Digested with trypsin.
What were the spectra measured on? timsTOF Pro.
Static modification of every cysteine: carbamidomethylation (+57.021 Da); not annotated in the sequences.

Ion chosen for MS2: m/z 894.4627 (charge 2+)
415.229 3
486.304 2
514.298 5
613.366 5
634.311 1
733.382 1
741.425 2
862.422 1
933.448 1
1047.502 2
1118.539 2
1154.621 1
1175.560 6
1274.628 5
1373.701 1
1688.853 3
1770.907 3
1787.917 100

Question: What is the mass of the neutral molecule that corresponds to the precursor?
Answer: Applying (m/z − 1.00728) × 2 yields 1786.911 Da.

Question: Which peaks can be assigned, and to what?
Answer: 634.311 is y6 | 733.382 is y7 | 862.422 is y8 | 933.448 is y9 | 1047.502 is y10 | 1118.539 is y11 | 1175.560 is y12 | 1274.628 is y13 | 1373.701 is y14 | 1688.853 is y17 | 415.229 is b4 | 514.298 is b5 | 613.366 is b6 | 741.425 is b8 | 1154.621 is b12 | 486.304 is a5 | 1787.917 is p

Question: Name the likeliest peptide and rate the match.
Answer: VPFAVVGANAEVSTVDGR [99%]